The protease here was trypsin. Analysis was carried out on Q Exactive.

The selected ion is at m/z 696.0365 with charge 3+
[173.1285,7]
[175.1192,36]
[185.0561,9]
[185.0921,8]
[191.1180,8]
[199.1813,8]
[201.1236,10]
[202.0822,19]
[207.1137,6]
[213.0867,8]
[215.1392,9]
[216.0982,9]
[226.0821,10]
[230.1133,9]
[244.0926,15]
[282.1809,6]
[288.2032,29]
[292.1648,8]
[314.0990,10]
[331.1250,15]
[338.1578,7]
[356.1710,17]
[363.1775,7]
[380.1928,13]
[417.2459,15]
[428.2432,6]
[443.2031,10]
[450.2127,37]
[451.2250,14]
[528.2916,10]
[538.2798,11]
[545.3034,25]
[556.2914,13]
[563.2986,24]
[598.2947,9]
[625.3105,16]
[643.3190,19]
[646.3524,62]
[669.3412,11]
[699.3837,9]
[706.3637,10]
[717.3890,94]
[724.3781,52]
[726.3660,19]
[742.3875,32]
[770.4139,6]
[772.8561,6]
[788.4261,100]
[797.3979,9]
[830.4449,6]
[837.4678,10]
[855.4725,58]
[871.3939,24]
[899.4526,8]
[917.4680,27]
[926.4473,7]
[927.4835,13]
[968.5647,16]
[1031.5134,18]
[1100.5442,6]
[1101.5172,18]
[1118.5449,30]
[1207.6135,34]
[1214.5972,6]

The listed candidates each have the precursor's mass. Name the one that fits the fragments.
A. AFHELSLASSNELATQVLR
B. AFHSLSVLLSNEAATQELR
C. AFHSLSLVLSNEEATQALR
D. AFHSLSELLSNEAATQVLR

It's B: AFHSLSVLLSNEAATQELR.

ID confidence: near certain
Peak annotations:
int(SL-CO)	173.1285
y1	175.1192
a2	191.1180
int(SL)	201.1236
int(SN)	202.0822
int(NE-CO)	216.0982
int(NE-H2O)	226.0821
int(TQ)	230.1133
int(NE)	244.0926
y2	288.2032
int(SNE)	331.1250
b3-H2O	338.1578
b3	356.1710
y3	417.2459
b8²⁺	428.2432
b4	443.2031
a5	528.2916
b5-H2O	538.2798
y4	545.3034
b5	556.2914
b6-H2O	625.3105
b6	643.3190
y5	646.3524
y6-H2O	699.3837
y6	717.3890
b7-H2O	724.3781
b7	742.3875
y7-H2O	770.4139
y7	788.4261
b8-H2O	837.4678
b8	855.4725
y8-H2O	899.4526
y8	917.4680
b9	968.5647
y9	1031.5134
y10-NH3	1101.5172
y10	1118.5449
y11-NH3	1214.5972
Probably co-isolated: LEHAFASDPSSAAYKPLAEAYLSMGR, charge 4, m/z 696.34; its peaks: b3 380.1928, y4 450.2127, y5 563.2986, b5 598.2947, y7 797.3979, b8 871.3939, y11 1207.6135